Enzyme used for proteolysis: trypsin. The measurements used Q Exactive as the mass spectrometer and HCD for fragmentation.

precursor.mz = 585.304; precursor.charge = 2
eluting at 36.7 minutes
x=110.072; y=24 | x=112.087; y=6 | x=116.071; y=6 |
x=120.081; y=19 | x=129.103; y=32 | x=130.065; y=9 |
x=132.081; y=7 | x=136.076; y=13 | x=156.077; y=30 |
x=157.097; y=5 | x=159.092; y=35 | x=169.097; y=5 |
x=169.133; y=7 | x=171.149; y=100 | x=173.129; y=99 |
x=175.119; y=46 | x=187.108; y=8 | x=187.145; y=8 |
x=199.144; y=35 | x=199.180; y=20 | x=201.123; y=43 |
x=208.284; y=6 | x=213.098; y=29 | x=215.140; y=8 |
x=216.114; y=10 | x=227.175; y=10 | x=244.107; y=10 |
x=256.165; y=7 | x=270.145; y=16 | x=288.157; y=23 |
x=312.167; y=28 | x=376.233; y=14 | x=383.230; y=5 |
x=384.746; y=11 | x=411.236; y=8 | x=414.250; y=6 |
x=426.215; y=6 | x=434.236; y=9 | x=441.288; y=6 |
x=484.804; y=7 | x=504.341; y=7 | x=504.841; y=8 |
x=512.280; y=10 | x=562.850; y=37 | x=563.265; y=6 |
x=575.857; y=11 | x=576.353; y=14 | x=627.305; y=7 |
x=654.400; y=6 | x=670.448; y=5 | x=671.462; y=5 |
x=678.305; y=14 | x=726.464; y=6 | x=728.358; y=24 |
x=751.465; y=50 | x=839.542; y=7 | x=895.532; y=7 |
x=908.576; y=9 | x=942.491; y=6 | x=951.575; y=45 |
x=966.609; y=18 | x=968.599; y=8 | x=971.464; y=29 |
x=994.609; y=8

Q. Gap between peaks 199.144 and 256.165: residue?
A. The residue matching the gap of 57.021 is glycine (G), residue mass 57.021.

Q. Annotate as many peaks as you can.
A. y1 +H = 156.08; y2 +G = 213.10; y3 +V = 312.17; y4 +V = 411.24; y5 +T = 512.28; y6 +D = 627.31; y7 +T = 728.36; y9 +GW = 971.46; b2 +VV = 199.14; b3 +G = 256.17; a2 = 171.15; immonium H = 110.07; immonium W = 159.09

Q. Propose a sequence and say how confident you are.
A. VVGWTDTVVGH
Reliability: 0.99

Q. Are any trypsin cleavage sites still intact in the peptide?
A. None present.

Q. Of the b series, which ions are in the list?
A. b2 and b3.

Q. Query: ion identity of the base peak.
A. The peak at m/z 171.149 is assigned to a2, which represents the first 2 residues (VV), charge 1+, minus CO.